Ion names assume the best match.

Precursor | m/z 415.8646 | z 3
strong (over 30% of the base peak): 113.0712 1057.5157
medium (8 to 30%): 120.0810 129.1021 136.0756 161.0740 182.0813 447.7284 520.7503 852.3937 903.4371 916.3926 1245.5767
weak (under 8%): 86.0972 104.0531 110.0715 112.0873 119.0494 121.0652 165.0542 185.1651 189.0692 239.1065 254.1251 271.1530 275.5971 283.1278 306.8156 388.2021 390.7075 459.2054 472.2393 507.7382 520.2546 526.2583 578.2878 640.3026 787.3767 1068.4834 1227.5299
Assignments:
ion	m/z
y1 +Y	182.0813
y2 +T	283.1278
y4 +SR	526.2583
y5 +N	640.3026
y6 +F	787.3767
y7²⁺ +R	472.2393
y8 +N	1057.5157
b2 +GM	189.0692
b4 +NR	459.2054
y8-H2O²⁺	520.2546
y8-NH3²⁺	520.7503
a2	161.0740
parent	1245.5767
internal-NR	271.1530
M immonium	104.0531
R-NH3 immonium	112.0873
F immonium	120.0810
Y immonium	136.0756
Suggested sequence: GMNRFNSRTY
Estimated confidence: 0.99
Mods: none
Calculated monoisotopic mass: 1244.5720 Da
Intensity explained: 57%
Bond coverage: 7 of 9
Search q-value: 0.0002
Protein's organism: Homo sapiens
Order not shown by the fragments: G1-M2, S7-R8

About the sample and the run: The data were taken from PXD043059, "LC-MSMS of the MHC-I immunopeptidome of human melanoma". The origin of the sample is Homo sapiens. The sample: extract: MHC class I immunoprecipitated peptides. These are peptides measured without any protease digest. Note that the instrument was orbitrap.